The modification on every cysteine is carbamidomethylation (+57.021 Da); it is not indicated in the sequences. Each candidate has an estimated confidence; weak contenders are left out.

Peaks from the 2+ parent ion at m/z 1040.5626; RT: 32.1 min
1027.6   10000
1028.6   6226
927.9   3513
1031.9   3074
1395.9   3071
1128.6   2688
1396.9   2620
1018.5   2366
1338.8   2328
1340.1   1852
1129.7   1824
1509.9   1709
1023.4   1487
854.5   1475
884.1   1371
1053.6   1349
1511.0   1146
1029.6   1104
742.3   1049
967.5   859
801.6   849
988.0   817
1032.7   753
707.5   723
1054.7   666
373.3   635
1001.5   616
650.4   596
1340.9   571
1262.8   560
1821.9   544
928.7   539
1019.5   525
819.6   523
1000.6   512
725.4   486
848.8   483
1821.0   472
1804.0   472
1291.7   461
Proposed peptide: IISEGANGPLTPEADEILIK (0.99)
Molecular formula: C92H154N22O32 | Error: +0.3 ppm | Explained intensity: 75% | Bond coverage: 11 of 19 | Observed mass: 2079.111 Da
Ion assignments:
- 373.3: y3
- 725.4: b8-NH3
- 742.3: b8
- 801.6: y7
- 819.6: y16²⁺
- 884.1: y17²⁺
- 927.9: y18²⁺
- 1027.6: y9
- 1028.6: y9 iso1
- 1031.9: p-H2O²⁺
- 1053.6: b11
- 1054.7: b11 iso1
- 1128.6: y10
- 1129.7: y10 iso1
- 1262.8: b13-NH3
- 1338.8: y12
- 1395.9: y13
- 1396.9: y13 iso1
- 1509.9: y14
- 1511.0: y14 iso1
- 1804.0: b18-NH3
- 1821.0: b18
- 1821.9: b18 iso1

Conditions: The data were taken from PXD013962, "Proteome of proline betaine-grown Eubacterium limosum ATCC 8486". The sample was prepared from Eubacterium limosum. The study asks which enzymes let the human gut acetogen Eubacterium limosum demethylate proline betaine to N-methyl proline. Cells grown on defined medium with proline betaine were profiled by proteomics, and the proteomes were compared with lactate-grown cells to find the proline betaine:tetrahydrofolate methyltransferase system. Recorded for this sample: strain: ATCC 8486; material: cells; medium: defined medium with 50 mM proline betaine; treatment: growth substrate proline betaine. Enzyme: trypsin. The peptides were measured on Orbitrap Fusion. Fragments were measured at unit resolution, so match them within 0.5 m/z.